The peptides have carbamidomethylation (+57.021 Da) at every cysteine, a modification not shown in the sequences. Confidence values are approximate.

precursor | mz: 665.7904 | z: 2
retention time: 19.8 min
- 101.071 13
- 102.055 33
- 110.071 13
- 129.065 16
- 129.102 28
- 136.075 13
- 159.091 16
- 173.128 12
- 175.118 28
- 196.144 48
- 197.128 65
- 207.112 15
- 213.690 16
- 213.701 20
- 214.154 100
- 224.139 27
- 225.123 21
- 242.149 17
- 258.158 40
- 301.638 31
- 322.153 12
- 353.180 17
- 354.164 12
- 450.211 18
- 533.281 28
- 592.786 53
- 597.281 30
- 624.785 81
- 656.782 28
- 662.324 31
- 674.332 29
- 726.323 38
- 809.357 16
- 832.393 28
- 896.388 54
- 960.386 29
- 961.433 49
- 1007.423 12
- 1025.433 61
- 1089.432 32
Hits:
1) QIESM(ox)EFQM(ox)R (very strong, 99%)
Precursor error: -2.3 ppm
Cleavages seen: 7 of 9
Stretches of unproven order: Q1-I2, S4-M5
Identified fragments:
- 101.071 13 = a1
- 102.055 33 = immonium E
- 110.071 13 = n/a
- 129.065 16 = n/a
- 129.102 28 = n/a
- 136.075 13 = n/a
- 159.091 16 = n/a
- 173.128 12 = n/a
- 175.118 28 = y1
- 196.144 48 = n/a
- 197.128 65 = n/a
- 207.112 15 = n/a
- 213.690 16 = n/a
- 213.701 20 = n/a
- 214.154 100 = a2
- 224.139 27 = b2-H2O
- 225.123 21 = b2-NH3
- 242.149 17 = b2
- 258.158 40 = n/a
- 301.638 31 = n/a
- 322.153 12 = y2
- 353.180 17 = b3-H2O
- 354.164 12 = b3-NH3
- 450.211 18 = y3
- 533.281 28 = y4-CH4SO
- 592.786 53 = n/a
- 597.281 30 = y4
- 624.785 81 = n/a
- 656.782 28 = prec-H2O 2+
- 662.324 31 = y5-CH4SO
- 674.332 29 = n/a
- 726.323 38 = y5
- 809.357 16 = y6-CH4SO
- 832.393 28 = n/a
- 896.388 54 = y7-CH4SO
- 960.386 29 = y7
- 961.433 49 = n/a
- 1007.423 12 = n/a
- 1025.433 61 = y8-CH4SO
- 1089.432 32 = y8

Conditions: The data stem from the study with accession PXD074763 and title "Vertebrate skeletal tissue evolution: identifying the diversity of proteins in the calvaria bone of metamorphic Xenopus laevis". The sample was sourced from Xenopus laevis. Conditions of this sample: material: calvaria bone (frontoparietal); time: stage NF60 (metamorphic tadpole). The digest was prepared with trypsin. Precursors were fragmented using HCD; instrument: Q Exactive HF-X.